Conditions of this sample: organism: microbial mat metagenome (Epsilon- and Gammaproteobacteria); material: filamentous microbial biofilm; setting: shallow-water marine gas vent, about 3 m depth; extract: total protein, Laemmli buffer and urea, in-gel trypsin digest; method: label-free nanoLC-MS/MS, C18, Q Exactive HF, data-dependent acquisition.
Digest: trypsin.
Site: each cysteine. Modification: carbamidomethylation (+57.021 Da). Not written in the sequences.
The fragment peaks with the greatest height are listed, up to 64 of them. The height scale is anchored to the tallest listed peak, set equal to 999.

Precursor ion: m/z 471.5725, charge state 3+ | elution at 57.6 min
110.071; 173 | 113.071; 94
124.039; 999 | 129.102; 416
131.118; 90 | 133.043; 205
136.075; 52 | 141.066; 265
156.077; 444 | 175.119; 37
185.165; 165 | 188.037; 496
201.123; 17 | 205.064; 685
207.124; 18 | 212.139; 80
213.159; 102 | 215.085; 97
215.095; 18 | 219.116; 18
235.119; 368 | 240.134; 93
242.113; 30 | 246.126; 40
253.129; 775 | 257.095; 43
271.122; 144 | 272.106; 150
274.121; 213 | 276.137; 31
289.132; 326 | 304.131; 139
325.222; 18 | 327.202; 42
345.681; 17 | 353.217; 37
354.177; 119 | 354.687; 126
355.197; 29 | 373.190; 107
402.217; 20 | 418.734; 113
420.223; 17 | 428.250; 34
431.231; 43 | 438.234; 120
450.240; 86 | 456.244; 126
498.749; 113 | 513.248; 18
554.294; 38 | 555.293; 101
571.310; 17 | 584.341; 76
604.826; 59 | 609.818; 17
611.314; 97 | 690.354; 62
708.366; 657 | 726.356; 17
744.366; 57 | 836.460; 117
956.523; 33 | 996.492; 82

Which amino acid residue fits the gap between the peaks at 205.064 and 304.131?
Observed 99.067, residue mass 99.068, matched to valine (V).

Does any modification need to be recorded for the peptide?
Yes. To be listed: oxidation on M2.

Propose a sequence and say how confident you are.
GM(ox)VLCKPGSITPH [confident, 99%]

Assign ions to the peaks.
mz,ion
110.071,Imm-H
133.043,Imm-C(cam)
141.066,b2-CH4SO
156.077,y1
185.165,internal VL-CO
201.123,internal SI
205.064,b2
213.159,internal VL
235.119,y2-H2O
240.134,b3-CH4SO
242.113,internal PGS
246.126,internal LC-CO
253.129,y2
274.121,internal LC
276.137,a3
289.132,internal CK
304.131,b3
345.681,y7-H2O++
353.217,b4-CH4SO
354.177,y3
354.687,y7++
355.197,internal PGSI
373.190,internal VLC
402.217,internal LCK
418.734,y8++
450.240,precursor-CH4SO+++
456.244,internal PGSIT
498.749,y9++
513.248,b5-CH4SO
554.294,y5
555.293,y10++
604.826,y11++
611.314,y6
690.354,y7-H2O
708.366,y7
836.460,y8
996.492,y9

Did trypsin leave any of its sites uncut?
The peptide contains none.

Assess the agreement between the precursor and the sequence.
Theoretical m/z 471.5723; mass error +0.3 ppm.

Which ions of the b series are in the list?
b2 and b3.

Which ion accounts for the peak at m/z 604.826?
m/z 604.826 is labelled y11++, which refers to the last 11 residues (VLCKPGSITPH), charge 2+.